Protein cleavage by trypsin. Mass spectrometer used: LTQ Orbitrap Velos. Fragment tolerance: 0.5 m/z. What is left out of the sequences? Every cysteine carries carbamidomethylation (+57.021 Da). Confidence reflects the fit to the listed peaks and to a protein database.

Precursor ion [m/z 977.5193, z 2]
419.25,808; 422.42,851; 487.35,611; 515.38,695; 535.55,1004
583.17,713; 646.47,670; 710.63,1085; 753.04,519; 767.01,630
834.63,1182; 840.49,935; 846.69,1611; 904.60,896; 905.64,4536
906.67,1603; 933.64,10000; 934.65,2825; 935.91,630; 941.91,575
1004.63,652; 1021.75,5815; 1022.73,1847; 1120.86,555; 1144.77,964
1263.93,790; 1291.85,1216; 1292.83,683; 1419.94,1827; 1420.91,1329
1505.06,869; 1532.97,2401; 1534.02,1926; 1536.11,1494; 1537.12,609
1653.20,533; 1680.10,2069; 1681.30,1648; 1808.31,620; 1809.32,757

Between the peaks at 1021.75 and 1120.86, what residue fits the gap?
Taking the difference yields 99.11, in agreement with valine (V), residue mass 99.07.

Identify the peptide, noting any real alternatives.
  YVRPGGGFVPNFQLFQK (99%)

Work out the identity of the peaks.
y3	422.42
y4	535.55
y8	1021.75
y9	1120.86
y14	1536.11
y15^2+	846.69
b3	419.25
b8	834.63
b9	933.64
b11	1144.77
b12	1291.85
b13	1419.94
b13^2+	710.63
b14	1532.97
b14^2+	767.01
b15	1680.10
b16^2+	904.60
y8-17	1004.63
a9	905.64
a12	1263.93
a14	1505.06
b9 M+1	934.65
y8 M+1	1022.73
b12 M+1	1292.83
b13 M+1	1420.91
b14 M+1	1534.02
y14 M+1	1537.12
b15 M+1	1681.30

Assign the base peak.
The identity of the m/z 933.64 peak is b9: the first 9 residues (YVRPGGGFV), charge 1+.

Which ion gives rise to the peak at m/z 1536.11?
The peak at m/z 1536.11 is the ion y14, which here means the last 14 residues (PGGGFVPNFQLFQK), charge 1+.

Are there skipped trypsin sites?
Missed cleavages: none.

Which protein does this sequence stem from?
Glutathione peroxidase (GPX3, A0A8V0YPP2), residues 122 to 138.